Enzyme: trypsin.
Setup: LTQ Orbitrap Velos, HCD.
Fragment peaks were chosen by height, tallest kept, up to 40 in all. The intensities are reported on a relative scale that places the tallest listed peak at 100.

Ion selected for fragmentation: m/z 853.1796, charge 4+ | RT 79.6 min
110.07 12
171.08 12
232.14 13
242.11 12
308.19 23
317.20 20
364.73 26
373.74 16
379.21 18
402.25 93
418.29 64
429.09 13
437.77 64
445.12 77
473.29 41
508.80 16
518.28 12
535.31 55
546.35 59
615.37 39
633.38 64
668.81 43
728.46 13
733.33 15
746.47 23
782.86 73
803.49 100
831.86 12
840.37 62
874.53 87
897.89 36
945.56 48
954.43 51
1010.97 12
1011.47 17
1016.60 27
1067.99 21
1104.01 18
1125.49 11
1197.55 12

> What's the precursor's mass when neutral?
Applying (m/z − 1.00728) × 4 yields 3408.689 Da.

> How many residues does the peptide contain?
A total of 29 residues.

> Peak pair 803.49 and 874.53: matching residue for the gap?
A residue mass of 71.04, that of alanine (A), matches the observed gap of 71.04.

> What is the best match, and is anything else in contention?
  [+304.2054]-LQSLGAAASTANLLDDVEGHAYEEDFRGR	0.99

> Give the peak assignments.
{"110.07": "imm. H", "232.14": "y2", "418.29": "b1", "518.28": "y4-17", "535.31": "y4", "546.35": "b2", "615.37": "b3-18", "633.38": "b3", "668.81": "y11(2+)", "728.46": "b4-18", "733.33": "y12(2+)", "746.47": "b4", "782.86": "y13(2+)", "803.49": "b5", "831.86": "y14-17(2+)", "840.37": "y14(2+)", "874.53": "b6", "897.89": "y15(2+)", "945.56": "b7", "954.43": "y16(2+)", "1010.97": "y17(2+)", "1011.47": "y17(2+) M+1", "1016.60": "b8", "1067.99": "y18(2+)", "1125.49": "y9-17", "1197.55": "y21(2+)"}

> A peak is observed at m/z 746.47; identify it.
The signal at m/z 746.47 is annotated b4: the first 4 residues (LQSL), charge 1+.

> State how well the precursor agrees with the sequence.
The calculated m/z equals 853.1786; accordingly, the error equals +1.2 ppm.